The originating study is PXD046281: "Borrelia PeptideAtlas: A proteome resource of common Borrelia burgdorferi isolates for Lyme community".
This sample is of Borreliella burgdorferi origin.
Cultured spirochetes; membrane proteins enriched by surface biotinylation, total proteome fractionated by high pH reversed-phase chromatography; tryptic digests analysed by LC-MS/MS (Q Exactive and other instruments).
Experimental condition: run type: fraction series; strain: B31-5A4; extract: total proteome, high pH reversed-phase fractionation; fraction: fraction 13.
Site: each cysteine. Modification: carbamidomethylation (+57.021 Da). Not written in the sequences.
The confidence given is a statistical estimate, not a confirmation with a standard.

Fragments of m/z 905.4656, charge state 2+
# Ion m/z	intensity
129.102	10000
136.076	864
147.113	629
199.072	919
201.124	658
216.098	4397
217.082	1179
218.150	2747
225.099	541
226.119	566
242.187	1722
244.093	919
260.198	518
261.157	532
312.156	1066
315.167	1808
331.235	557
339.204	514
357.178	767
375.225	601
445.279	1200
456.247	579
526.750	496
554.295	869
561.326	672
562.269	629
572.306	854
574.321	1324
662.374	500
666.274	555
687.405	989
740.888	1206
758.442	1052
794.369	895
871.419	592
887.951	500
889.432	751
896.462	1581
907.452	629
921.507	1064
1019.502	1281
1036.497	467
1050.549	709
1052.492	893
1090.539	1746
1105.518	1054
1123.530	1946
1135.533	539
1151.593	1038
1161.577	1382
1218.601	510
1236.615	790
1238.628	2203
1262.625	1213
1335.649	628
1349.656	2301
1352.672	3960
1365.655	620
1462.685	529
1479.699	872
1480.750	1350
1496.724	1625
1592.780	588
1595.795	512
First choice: none found
Neutral mass: 1808.917 Da